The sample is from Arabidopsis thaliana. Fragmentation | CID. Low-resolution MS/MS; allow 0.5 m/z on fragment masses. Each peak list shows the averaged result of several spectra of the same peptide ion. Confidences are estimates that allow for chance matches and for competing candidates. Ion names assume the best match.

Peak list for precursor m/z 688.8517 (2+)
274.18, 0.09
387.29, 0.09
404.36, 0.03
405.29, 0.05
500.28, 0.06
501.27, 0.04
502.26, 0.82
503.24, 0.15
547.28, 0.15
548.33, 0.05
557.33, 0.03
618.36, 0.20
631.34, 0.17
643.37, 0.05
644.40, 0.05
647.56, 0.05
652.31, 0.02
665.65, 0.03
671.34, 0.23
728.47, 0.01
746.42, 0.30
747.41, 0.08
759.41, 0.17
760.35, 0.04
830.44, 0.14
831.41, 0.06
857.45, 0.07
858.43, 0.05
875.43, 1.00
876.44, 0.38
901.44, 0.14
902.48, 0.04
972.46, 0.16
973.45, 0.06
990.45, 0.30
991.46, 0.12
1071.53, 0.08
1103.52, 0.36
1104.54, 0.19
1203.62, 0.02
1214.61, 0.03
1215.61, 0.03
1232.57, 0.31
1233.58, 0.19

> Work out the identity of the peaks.
875.43 y8 | 502.26 b3 | 876.44 y8 isotope | 1103.52 y10 | 746.42 y7 | 990.45 y9 | 618.36 y6 | 1104.54 y10 isotope | 631.34 b4 | 759.41 b5 | 972.46 b8 | 503.24 b3 isotope | 547.28 y5 | 830.44 b6 | 901.44 b7 | 991.46 y9 isotope | 274.18 b1 | 387.29 b2 | 747.41 y7 isotope | 1071.53 b9 | 857.45 y8-18 | 831.41 b6 isotope | 548.33 y5 isotope | 405.29 y3 | 902.48 b7 isotope | 760.35 b5 isotope | 728.47 y7-18

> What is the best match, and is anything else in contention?
[+144.1021]-ELDEQAAAVMR
Conf.: 0.99
Other possibilities: n/a

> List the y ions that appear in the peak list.
y3, y5, y6, y7, y8, y9 and y10.

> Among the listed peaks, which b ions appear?
b1, b2, b3, b4, b5, b6, b7, b8 and b9.